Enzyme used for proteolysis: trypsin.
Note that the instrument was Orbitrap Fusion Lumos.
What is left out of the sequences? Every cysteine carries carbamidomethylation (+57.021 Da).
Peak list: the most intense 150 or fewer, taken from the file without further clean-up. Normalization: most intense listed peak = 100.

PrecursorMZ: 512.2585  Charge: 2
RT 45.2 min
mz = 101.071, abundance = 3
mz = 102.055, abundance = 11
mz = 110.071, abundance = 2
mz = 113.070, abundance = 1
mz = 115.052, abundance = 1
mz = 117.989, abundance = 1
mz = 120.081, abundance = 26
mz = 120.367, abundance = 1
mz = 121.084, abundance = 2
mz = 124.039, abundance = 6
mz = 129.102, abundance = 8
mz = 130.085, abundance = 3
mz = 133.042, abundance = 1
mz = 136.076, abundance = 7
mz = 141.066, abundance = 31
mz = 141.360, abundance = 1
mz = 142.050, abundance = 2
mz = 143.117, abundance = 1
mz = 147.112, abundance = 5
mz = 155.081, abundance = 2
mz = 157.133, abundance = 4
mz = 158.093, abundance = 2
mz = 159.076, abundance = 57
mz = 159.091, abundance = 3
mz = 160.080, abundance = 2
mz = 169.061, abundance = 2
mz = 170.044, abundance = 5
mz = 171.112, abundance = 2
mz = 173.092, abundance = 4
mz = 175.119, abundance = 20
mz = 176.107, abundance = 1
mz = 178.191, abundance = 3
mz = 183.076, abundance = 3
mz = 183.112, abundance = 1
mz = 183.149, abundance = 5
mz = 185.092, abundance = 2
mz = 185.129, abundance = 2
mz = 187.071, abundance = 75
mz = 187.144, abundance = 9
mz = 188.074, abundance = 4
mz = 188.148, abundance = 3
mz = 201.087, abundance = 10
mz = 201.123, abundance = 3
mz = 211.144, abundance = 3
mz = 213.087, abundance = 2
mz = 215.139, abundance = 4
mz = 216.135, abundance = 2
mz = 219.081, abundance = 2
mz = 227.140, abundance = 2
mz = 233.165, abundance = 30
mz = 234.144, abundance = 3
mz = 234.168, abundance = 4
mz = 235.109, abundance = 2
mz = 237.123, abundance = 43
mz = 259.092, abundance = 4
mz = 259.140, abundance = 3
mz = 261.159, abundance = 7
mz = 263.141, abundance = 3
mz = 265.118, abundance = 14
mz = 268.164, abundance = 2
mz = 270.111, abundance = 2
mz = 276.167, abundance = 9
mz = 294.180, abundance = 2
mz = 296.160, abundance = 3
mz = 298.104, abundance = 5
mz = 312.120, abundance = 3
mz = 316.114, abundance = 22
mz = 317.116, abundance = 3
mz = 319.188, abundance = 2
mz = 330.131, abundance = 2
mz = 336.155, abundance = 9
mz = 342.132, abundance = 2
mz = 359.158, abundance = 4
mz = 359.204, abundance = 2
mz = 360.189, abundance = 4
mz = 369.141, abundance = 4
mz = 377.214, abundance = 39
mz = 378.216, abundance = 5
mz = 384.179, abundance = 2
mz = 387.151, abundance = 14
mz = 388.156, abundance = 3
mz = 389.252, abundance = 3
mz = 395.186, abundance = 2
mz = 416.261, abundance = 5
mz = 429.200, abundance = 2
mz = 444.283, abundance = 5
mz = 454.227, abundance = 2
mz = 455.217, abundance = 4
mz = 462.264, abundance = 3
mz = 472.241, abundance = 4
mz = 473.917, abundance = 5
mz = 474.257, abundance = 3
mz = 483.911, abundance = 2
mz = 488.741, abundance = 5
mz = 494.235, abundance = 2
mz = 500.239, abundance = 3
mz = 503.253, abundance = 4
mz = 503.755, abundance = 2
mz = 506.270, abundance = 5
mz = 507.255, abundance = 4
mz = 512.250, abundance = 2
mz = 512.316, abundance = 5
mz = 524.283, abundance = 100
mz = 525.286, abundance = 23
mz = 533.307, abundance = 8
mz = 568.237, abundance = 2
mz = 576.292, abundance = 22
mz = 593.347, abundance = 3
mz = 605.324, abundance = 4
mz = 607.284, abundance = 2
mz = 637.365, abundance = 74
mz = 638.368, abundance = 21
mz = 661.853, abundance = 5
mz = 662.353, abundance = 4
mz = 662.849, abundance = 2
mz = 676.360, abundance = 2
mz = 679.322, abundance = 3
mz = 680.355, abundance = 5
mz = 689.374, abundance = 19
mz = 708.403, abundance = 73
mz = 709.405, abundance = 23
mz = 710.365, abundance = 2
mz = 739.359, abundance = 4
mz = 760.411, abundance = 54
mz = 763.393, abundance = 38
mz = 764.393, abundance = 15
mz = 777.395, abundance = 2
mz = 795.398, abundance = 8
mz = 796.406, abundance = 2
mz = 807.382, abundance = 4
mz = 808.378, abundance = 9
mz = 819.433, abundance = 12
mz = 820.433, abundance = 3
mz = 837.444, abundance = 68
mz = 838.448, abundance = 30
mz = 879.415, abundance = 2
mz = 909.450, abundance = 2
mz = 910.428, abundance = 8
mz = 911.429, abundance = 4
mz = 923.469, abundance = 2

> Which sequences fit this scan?
1) GEEALFTTR	99%

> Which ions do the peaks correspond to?
102.055 is imm E | 120.081 is imm F | 121.084 is imm F isotope | 157.133 is internal AL-CO | 158.093 is y(1)-NH3+ | 159.076 is a(2)+ | 160.080 is a(2)+ isotope | 169.061 is b(2)-H2O+ | 173.092 is internal EA-CO | 175.119 is y(1)+ | 183.076 is internal EA-H2O | 185.129 is internal AL | 187.071 is b(2)+ | 188.074 is b(2)+ isotope | 201.087 is internal EA | 233.165 is internal LF-CO | 234.168 is internal LF-CO isotope | 259.092 is internal EE | 259.140 is y(2)-NH3+ | 261.159 is internal LF | 276.167 is y(2)+ | 298.104 is b(3)-H2O+ | 312.120 is internal EEA-H2O | 316.114 is b(3)+ | 317.116 is b(3)+ isotope | 319.188 is y(5)++ | 330.131 is internal EEA | 359.158 is a(4)+ | 359.204 is y(3)-H2O+ | 360.189 is y(3)-NH3+ | 369.141 is b(4)-H2O+ | 377.214 is y(3)+ | 378.216 is y(3)+ isotope | 387.151 is b(4)+ | 388.156 is b(4)+ isotope | 472.241 is a(5)+ | 500.239 is b(5)+ | 503.253 is prec-H2O++ | 503.755 is prec-H2O++ isotope | 506.270 is y(4)-H2O+ | 507.255 is y(4)-NH3+ | 524.283 is y(4)+ | 525.286 is y(4)+ isotope | 637.365 is y(5)+ | 638.368 is y(5)+ isotope | 708.403 is y(6)+ | 709.405 is y(6)+ isotope | 819.433 is y(7)-H2O+ | 820.433 is y(7)-H2O+ isotope | 837.444 is y(7)+ | 838.448 is y(7)+ isotope

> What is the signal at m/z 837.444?
m/z 837.444 represents y(7)+, namely the last 7 residues (EALFTTR), charge 1+.